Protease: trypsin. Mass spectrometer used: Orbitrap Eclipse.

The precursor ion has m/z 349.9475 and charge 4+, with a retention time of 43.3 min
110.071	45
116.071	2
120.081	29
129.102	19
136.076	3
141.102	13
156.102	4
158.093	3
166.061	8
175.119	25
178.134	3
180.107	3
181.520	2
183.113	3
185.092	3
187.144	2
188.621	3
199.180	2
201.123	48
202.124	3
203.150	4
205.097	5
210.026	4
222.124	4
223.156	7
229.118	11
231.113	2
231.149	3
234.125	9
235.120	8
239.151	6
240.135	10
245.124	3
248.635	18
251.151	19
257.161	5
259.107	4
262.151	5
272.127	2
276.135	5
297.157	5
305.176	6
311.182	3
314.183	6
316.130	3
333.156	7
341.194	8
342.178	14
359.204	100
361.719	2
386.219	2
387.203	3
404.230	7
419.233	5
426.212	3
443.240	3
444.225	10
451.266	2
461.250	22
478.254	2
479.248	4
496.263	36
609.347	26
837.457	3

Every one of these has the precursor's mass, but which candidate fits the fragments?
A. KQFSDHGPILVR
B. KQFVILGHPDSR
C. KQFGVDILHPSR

Option C. Ion types: b and y; matched: 3 for A, 4 for B and 15 for C.

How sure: 99%
Fragment annotation:
mz,ion
110.07,immonium H
120.08,b2-H2O^2
158.09,y1-NH3
175.12,y1
180.11,y3^2
185.09,int PS
201.12,int DI-CO
205.10,int FG
222.12,b4-H2O^2
223.16,int LH-CO
229.12,int DI
235.12,int HP
239.15,b2-H2O
240.14,b2-NH3
245.12,y2-NH3
248.64,y4^2
251.15,int LH
257.16,b2
262.15,y2
272.13,int GVD
276.14,int QF
305.18,y5^2
333.16,int QFG
341.19,y3-H2O
342.18,y3-NH3
359.20,y3
361.72,y6^2
386.22,b3-H2O
387.20,b3-NH3
404.23,b3
419.23,y7^2
443.24,b4-H2O
444.23,b4-NH3
451.27,b8^2
461.25,b4
478.25,y4-H2O
496.26,y4
609.35,y5
837.46,y7